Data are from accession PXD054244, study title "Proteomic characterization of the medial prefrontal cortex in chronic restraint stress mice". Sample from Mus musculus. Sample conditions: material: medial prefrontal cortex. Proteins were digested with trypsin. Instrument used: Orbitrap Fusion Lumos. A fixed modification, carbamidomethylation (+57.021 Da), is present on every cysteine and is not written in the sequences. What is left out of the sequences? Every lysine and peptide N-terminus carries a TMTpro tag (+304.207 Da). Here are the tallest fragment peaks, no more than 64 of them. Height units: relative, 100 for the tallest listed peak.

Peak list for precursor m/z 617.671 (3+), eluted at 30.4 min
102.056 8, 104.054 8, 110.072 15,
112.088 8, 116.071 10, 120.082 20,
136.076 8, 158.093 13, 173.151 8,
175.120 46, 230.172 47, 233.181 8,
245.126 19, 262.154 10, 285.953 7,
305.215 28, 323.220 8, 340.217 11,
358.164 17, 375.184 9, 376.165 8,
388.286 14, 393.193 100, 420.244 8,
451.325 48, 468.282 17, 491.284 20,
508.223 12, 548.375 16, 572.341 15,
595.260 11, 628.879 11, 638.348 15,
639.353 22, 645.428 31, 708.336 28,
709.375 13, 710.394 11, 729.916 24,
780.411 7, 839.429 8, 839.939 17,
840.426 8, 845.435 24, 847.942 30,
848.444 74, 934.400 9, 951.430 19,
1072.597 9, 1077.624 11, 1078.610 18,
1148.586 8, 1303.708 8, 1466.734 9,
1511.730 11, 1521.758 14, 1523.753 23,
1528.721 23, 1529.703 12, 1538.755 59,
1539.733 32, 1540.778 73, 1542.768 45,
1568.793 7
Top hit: YKNELSDMSR (0.99)
Calculated monoisotopic mass: 1849.9853 Da; Backbone bonds with an ion: 8 of 9; Precursor neutral mass: 1849.991 Da
Interpreted peaks:
102.056 8 (immonium E), 104.054 8 (immonium M), 110.072 15 (?),
112.088 8 (immonium R-NH3), 116.071 10 (?), 120.082 20 (?),
136.076 8 (immonium Y), 158.093 13 (y1-NH3), 173.151 8 (?),
175.120 46 (y1), 230.172 47 (?), 233.181 8 (?),
245.126 19 (y2-NH3), 262.154 10 (y2), 285.953 7 (?),
305.215 28 (tag ion), 323.220 8 (?), 340.217 11 (?),
358.164 17 (?), 375.184 9 (y3-H2O), 376.165 8 (y3-NH3),
388.286 14 (?), 393.193 100 (y3), 420.244 8 (?),
451.325 48 (?), 468.282 17 (b1), 491.284 20 (?),
508.223 12 (y4), 548.375 16 (?), 572.341 15 (b4++),
595.260 11 (y5), 628.879 11 (b5++), 638.348 15 (?),
639.353 22 (?), 645.428 31 (?), 708.336 28 (y6),
709.375 13 (?), 710.394 11 (?), 729.916 24 (b7++),
780.411 7 (?), 839.429 8 (?), 839.939 17 (?),
840.426 8 (?), 845.435 24 (?), 847.942 30 (?),
848.444 74 (?), 934.400 9 (y8-NH3), 951.430 19 (y8),
1072.597 9 (?), 1077.624 11 (?), 1078.610 18 (?),
1148.586 8 (?), 1303.708 8 (?), 1466.734 9 (?),
1511.730 11 (?), 1521.758 14 (?), 1523.753 23 (?),
1528.721 23 (?), 1529.703 12 (?), 1538.755 59 (?),
1539.733 32 (?), 1540.778 73 (?), 1542.768 45 (?),
1568.793 7 (?)